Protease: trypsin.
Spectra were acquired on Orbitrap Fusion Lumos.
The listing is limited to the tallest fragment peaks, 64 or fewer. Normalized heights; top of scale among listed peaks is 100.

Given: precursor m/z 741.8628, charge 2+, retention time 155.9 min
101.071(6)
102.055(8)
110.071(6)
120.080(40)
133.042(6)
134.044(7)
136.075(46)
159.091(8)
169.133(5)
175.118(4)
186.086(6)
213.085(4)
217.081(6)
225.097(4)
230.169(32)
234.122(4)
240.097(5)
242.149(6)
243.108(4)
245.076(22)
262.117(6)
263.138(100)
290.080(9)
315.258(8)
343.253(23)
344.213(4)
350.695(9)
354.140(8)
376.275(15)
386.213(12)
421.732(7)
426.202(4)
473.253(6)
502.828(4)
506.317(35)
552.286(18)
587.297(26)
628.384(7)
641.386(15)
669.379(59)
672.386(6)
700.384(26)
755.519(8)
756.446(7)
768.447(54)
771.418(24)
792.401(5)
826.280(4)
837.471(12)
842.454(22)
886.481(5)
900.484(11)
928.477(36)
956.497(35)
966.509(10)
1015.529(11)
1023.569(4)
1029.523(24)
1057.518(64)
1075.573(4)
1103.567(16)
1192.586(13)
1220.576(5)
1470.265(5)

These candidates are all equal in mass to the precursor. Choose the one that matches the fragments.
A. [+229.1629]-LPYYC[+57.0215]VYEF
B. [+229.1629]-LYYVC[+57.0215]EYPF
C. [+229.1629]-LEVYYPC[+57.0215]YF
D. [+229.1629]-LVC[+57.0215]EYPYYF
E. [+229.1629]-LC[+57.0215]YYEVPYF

Answer: B

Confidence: 0.99
Peak assignments: 263.138 = y2+, 426.202 = y3+, 343.253 = b1+, 506.317 = b2+, 669.379 = b3+, 768.447 = b4+, 928.477 = b5+, 1057.518 = b6+, 1220.576 = b7+, 315.258 = a1+, 641.386 = a3+, 900.484 = a5+, 1029.523 = a6+, 1192.586 = a7+, 290.080 = C[+57.0215]E internal, 102.055 = Imm-E, 120.080 = Imm-F, 133.042 = Imm-C(cam), 136.075 = Imm-Y, 230.169 = intact tag